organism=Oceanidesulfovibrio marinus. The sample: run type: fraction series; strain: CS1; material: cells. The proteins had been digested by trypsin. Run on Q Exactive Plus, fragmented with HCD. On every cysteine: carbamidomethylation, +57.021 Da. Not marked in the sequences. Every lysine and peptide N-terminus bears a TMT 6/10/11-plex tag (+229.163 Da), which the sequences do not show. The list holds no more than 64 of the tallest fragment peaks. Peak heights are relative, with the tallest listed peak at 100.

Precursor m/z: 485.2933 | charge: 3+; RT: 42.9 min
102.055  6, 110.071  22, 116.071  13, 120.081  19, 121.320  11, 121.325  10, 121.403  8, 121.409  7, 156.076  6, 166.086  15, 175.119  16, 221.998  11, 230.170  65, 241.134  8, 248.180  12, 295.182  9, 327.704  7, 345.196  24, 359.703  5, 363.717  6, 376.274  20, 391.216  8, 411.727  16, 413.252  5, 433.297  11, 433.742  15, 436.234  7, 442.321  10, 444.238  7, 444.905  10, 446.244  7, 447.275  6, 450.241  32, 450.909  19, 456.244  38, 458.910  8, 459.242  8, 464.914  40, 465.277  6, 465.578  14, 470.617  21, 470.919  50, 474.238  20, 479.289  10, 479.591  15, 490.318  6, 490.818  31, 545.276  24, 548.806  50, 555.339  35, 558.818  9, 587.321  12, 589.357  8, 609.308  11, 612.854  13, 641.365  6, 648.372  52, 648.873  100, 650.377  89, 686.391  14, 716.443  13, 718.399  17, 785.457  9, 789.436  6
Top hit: unknown
Precursor neutral mass: 1452.858 Da